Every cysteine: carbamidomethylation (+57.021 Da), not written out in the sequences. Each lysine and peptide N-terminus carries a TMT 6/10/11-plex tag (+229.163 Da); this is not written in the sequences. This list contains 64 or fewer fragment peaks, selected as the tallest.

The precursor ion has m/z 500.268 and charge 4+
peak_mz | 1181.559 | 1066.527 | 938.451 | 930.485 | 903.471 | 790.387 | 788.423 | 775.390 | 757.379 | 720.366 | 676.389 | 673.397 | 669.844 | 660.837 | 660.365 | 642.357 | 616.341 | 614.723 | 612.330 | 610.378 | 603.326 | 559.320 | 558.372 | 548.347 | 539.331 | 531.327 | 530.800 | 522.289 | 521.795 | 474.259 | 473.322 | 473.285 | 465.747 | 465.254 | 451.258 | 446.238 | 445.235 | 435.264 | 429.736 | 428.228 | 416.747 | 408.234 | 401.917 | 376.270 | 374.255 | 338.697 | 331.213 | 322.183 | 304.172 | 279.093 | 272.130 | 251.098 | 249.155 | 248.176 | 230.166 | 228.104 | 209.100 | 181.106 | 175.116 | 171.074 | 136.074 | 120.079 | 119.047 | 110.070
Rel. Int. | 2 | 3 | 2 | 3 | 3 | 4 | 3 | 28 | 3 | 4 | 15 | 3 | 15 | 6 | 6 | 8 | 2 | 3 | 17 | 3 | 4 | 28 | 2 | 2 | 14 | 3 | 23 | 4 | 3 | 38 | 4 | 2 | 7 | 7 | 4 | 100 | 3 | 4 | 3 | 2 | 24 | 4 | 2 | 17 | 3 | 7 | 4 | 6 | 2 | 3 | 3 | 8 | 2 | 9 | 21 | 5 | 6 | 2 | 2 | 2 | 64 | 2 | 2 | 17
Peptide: TDLTDYLN[Deamidated]RHYK (prob. 95%)
Share of listed intensity explained: 82%; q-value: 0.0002; From protein: Cytochrome b-c1 complex subunit 1, mitochondrial (Uqcrc1, Q9CZ13); Position in protein: 214-225; Taxon: Mus musculus
Peak annotations:
  376.27 y1
  539.33 y2
  676.39 y3
  338.70 y3++
  416.75 y4++
  474.26 y5++
  530.80 y6++
  612.33 y7++
  669.84 y8++
  720.37 y9++
  331.21 b1
  446.24 b2
  559.32 b3
  660.37 b4
  775.39 b5
  938.45 b6
  408.23 y4-NH3++
  930.49 y5-NH3
  465.75 y5-NH3++
  522.29 y6-NH3++
  660.84 y8-H2O++
  428.23 b2-H2O
  642.36 b4-H2O
  757.38 b5-H2O
  531.33 a3
  251.10 internal-DY-CO
  272.13 internal-N[Deamidated]R
  279.09 internal-DY
  110.07 immonium H
  136.07 immonium Y
  230.17 whole tag

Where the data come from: Taxonomy: Mus musculus. Conditions of this sample: run type: fraction series; material: striatum; mixed conditions: vehicle + L-dopa and sitagliptin + L-dopa; fraction: fraction 09. The sample was digested using trypsin. Mass spectrometer Orbitrap Exploris 240, fragmentation HCD.